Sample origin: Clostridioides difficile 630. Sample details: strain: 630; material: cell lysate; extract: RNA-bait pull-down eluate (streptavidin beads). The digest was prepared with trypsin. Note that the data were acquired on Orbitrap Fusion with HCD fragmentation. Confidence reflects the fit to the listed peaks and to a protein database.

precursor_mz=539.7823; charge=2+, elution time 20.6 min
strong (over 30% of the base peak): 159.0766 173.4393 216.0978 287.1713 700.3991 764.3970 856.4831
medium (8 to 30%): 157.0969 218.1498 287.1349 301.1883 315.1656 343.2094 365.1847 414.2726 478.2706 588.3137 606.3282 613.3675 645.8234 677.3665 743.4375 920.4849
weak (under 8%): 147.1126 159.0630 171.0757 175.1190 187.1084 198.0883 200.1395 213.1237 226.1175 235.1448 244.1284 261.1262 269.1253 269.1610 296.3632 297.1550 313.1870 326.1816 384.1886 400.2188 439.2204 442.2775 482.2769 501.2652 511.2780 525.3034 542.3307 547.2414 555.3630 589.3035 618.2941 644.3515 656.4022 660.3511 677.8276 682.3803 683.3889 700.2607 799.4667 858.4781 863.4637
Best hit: SAGVSAQLM[+15.9949]AK
Estimated confidence: firm, 99%
Modified residues: oxidation on M9
Molecular formula: C44H79N13O16S
Mass error: +1.1 ppm
Matched intensity: 80%
Bonds covered: 9 of 10
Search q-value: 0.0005
Source protein: Large ribosomal subunit protein uL2 (rplB, Q18CG3)
Organism: Clostridioides difficile
Residues whose order the peaks leave open: S1-A2
Assigned peaks:
147.11	y(1)
157.10	int(GV)
159.08	b(2)
187.11	int(VS)
198.09	b(3)-H2O
200.14	y(2)-H2O
216.10	b(3)
218.15	y(2)
226.12	int(GVS-H2O)
244.13	int(GVS)
261.13	int(LM[+15.9949])
269.13	int(SAQ-H2O)
287.13	int(SAQ)
287.17	a(4)
297.16	b(4)-H2O
301.19	y(3)-CH4SO
313.19	int(AQL)
315.17	b(4)
365.18	y(3)
384.19	b(5)-H2O
400.22	int(SAQL)
414.27	y(4)-CH4SO
478.27	y(4)
542.33	y(5)-CH4SO
589.30	y(5)-NH3
606.33	y(5)
613.37	y(6)-CH4SO
677.37	y(6)
700.40	y(7)-CH4SO
764.40	y(7)
799.47	y(8)-CH4SO
856.48	y(9)-CH4SO
863.46	y(8)
920.48	y(9)